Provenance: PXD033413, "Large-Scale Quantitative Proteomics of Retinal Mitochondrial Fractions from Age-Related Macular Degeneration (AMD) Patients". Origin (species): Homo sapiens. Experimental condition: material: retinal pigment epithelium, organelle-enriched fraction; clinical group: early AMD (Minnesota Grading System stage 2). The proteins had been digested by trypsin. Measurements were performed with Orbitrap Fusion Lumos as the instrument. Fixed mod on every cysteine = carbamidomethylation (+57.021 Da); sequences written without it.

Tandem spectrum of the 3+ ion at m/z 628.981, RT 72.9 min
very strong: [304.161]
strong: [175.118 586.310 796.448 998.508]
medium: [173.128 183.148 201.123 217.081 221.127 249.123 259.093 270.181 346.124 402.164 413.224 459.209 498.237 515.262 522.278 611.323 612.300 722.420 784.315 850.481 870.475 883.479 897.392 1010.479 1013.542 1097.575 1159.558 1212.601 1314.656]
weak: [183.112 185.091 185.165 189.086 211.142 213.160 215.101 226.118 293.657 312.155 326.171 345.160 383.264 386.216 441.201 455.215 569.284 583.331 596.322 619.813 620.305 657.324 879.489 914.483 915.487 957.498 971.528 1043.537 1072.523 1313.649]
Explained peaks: y4 = 586.310, y4^2+ = 293.657, y6 = 796.448, y7 = 883.479, y8 = 998.508, y9 = 1097.575, y10 = 1212.601, y11 = 1313.649, y11^2+ = 657.324, b2 = 201.123, b4 = 459.209, y4-NH3 = 569.284, b2-H2O = 183.112, b3-H2O = 312.155, b4-H2O = 441.201, a2 = 173.128, SEE internal = 346.124, y11 isotope = 1314.656
Top candidate: ISEELTDVDSPLPHYR(me), probability 0.70; else something unlisted, probability 0.30